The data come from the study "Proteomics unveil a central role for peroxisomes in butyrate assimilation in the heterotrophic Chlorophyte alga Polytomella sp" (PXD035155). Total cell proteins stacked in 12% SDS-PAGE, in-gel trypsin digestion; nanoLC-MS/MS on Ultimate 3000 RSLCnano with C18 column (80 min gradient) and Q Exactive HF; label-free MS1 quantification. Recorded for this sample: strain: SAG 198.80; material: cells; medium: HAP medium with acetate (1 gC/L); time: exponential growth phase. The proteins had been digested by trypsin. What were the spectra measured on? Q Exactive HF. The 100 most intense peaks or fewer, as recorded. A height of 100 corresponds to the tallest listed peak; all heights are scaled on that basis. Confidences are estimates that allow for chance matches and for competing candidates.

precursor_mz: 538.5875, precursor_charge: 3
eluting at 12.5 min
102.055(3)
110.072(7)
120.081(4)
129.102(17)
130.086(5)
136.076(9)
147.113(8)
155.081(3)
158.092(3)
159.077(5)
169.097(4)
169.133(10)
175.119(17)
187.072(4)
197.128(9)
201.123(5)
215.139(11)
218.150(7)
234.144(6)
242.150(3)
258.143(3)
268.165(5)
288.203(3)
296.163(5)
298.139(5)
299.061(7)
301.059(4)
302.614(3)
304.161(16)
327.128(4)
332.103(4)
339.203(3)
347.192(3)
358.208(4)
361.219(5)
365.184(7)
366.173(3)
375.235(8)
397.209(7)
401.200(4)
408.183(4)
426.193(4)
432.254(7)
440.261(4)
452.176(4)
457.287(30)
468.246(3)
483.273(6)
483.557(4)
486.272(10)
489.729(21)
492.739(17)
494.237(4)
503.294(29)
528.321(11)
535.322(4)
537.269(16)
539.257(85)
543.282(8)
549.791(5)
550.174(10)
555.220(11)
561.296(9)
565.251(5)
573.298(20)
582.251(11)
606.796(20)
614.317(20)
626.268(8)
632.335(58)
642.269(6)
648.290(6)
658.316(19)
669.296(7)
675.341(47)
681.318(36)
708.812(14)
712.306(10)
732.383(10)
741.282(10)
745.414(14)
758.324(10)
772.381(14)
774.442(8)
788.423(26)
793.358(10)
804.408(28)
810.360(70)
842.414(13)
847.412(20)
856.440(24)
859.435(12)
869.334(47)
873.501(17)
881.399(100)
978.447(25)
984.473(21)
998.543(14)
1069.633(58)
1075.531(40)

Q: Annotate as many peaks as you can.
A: 175.12: y1, 288.20: y2, 375.24: y3, 503.29: y4, 632.34: y5, 745.41: y6, 1075.53: y9, 606.80: y10^2, 187.07: b2, 741.28: b7, 869.33: b8, 158.09: y1-17, 358.21: y3-17, 486.27: y4-17, 614.32: y5-18, 856.44: y7-17, 159.08: a2, 102.06: imm(E), 110.07: imm(H)

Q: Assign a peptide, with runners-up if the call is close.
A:
  ADQSHSDQLEQSLR (99%)
Apparently also in the isolation window: AM(+15.99)GC(+57.02)NVTAIDIHDDKAAEAK (4+, m/z 537.25): 147.11: y1, 218.15: y2, 347.19: y3, 550.17: b5, 732.38: y7, 847.41: y8, 984.47: y9